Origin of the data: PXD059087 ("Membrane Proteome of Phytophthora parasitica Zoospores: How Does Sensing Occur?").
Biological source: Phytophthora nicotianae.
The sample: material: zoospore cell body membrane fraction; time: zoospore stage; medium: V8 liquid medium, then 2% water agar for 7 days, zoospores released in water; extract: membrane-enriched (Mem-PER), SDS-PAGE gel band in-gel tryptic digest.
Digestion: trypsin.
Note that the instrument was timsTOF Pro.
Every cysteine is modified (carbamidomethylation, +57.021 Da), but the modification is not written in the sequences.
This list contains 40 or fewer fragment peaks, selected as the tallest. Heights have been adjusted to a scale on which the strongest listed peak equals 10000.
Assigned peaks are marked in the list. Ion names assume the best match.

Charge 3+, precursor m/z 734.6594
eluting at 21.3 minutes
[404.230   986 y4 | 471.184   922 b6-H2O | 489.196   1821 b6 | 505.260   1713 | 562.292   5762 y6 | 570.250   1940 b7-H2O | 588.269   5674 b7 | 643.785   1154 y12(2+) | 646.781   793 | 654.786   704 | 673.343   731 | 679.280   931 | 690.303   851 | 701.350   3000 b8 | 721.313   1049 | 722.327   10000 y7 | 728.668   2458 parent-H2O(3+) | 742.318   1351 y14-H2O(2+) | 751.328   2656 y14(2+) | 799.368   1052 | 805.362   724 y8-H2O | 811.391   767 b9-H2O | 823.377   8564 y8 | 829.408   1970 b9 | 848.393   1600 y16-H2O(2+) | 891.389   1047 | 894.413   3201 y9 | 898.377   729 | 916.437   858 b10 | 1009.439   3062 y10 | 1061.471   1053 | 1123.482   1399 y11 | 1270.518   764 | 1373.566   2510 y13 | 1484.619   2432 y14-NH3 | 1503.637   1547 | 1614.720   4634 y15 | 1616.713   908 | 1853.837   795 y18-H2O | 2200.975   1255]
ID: SADGSAVIQSYNDATCGTAGTR
Reliability: 99%
PTMs: only the fixed ones
Molecular formula: C87H140N28O37S
Calculated monoisotopic mass: 2200.9655 Da
Intensity explained: 82%
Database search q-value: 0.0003
Order not fixed by the main ion series: S1-A6, G17-T18, A19-R22